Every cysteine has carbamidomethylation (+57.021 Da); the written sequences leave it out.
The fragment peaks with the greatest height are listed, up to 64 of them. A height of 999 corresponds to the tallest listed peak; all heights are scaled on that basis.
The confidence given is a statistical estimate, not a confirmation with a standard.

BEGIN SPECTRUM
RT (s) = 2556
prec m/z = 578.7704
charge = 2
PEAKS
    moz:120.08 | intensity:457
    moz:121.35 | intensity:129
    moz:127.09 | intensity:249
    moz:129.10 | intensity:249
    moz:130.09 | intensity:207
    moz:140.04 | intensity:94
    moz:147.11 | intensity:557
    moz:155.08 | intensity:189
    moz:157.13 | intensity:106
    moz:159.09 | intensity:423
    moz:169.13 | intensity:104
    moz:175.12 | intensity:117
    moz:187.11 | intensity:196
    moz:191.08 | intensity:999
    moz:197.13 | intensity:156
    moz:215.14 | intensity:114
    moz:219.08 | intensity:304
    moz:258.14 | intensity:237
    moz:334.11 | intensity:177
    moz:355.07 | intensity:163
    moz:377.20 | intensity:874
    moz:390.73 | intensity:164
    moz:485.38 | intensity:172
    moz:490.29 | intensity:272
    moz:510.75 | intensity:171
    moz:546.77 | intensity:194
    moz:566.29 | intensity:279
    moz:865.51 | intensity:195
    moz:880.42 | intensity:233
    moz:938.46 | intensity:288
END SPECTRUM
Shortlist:
1. M(+15.99)ADFWLTEK [0.99]
Elemental formula: C53H77N11O16S; Calculated monoisotopic mass: 1155.5270 Da; Error: -0.7 ppm; Share of listed intensity explained: 71%; Bond coverage: 5 of 8; Neutral mass: 1155.526 Da; Order taken from the database: M1-A2, F4-W5, T7-E8
Fragment annotation: imm(F) = 120.08 | y(1)-H2O = 129.10 | y(1)-NH3 = 130.09 | y(1) = 147.11 | b(2)-CH4SO = 155.08 | imm(W) = 159.09 | a(2) = 191.08 | internal LT-H2O = 197.13 | internal LT = 215.14 | b(2) = 219.08 | y(2)-H2O = 258.14 | b(3) = 334.11 | y(3) = 377.20 | y(4) = 490.29 | precursor-CH4SO^2 = 546.77 | y(7) = 938.46

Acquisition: The sample comes from Homo sapiens. Immunoprecipitates run briefly into a 4-20% gel, single band excised, reduced, alkylated, in-gel trypsin digested; nanoLC (C18AQ, 60 min gradient) on Q Exactive, positive ESI, top-10 DDA with HCD. Experimental condition: extract: immunoprecipitation of PFN1. Protein digestion was performed with trypsin. Run on Q Exactive, fragmented with HCD.